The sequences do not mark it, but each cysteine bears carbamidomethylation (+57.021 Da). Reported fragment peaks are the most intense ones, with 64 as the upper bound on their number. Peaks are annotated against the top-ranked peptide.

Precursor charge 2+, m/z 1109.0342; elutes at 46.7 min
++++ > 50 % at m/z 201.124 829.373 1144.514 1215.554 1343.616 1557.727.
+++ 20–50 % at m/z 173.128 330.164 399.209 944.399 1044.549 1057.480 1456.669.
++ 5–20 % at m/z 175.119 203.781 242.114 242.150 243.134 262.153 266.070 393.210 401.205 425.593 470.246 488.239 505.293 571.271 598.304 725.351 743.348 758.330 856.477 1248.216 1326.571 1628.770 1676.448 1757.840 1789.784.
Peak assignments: 175.119 (y1 +R), 262.153 (y2 +S), 399.209 (y3 +H), 470.246 (y4 +A), 598.304 (y5 +Q), 758.330 (y6 +C), 829.373 (y7 +A), 944.399 (y8 +D), 1057.480 (y9 +L), 1144.514 (y10 +S), 1215.554 (y11 +A), 1343.616 (y12 +Q), 1456.669 (y13 +L), 1557.727 (y14 +T), 1628.770 (y15 +A), 201.124 (b2 +SL), 330.164 (b3 +E), 401.205 (b4 +A), 488.239 (b5 +S), 1326.571 (y12-NH3), 571.271 (b6-H2O), 743.348 (b8-H2O), 173.128 (a2), 242.150 (int. LQ), 243.134 (int. LE)
ID: SLEASTATLQASLDACQAHSR [0.99]
PTMs: only the fixed ones
Formula: C89H149N29O35S
Matched intensity: 84%
From protein: Centrosome-associated protein CEP250 (CEP250, Q9BV73)
Observed mass: 2216.054 Da

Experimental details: Source species: Homo sapiens. Sample conditions: material: purified centrosomes; extract: centrosome fraction; method: nanoLC-MS/MS, Q Exactive. The digest was prepared with trypsin. The fragmentation method was HCD.